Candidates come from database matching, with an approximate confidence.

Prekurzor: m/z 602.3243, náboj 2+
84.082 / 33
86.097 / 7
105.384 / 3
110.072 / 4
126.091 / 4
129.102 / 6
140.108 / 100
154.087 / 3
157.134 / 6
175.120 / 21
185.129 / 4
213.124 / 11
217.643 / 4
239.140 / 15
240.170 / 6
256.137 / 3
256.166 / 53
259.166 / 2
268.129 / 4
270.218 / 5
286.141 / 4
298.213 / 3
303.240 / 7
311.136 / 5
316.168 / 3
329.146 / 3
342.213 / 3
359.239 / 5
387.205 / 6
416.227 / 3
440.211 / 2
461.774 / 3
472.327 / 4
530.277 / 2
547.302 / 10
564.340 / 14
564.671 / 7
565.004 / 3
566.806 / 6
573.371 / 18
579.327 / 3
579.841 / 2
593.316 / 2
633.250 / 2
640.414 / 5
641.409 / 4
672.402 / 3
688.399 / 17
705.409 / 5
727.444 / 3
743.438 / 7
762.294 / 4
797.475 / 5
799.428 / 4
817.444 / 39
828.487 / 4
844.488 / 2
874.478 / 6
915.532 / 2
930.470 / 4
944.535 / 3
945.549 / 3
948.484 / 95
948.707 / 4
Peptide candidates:
- AK[Propionyl]MEDTLK[Propionyl]R [0.90]
Mods: propionylation on K2 and propionylation on K8
Chemical formula: C51H90N14O17S
Theoretical neutral mass: 1202.6329 Da
Measured neutral mass: 1202.634 Da
Matched peaks: 86.10 is imm(L/I), 175.12 is y1, 239.14 is b2-NH3, 256.17 is b2, 270.22 is int LK[Propionyl]-CO, 298.21 is int LK[Propionyl], 316.17 is int K[Propionyl]M, 342.21 is y2-NH3, 359.24 is y2, 387.21 is b3, 472.33 is y3, 566.81 is y8(2+), 573.37 is y4, 593.32 is parent-H2O(2+), 688.40 is y5, 799.43 is y6-H2O, 817.44 is y6, 930.47 is y7-H2O, 948.48 is y7

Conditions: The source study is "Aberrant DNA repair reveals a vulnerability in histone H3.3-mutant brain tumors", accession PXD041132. The biological source of the sample is Homo sapiens. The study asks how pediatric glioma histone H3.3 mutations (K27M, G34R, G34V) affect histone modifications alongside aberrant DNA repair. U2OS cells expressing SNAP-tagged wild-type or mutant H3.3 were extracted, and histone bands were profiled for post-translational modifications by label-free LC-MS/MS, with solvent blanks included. Conditions of this sample: strain: U2OS; material: cells (histone gel bands from total extract). Digestion protease: trypsin. For these measurements the instrument was Q Exactive HF and fragmentation was done by HCD.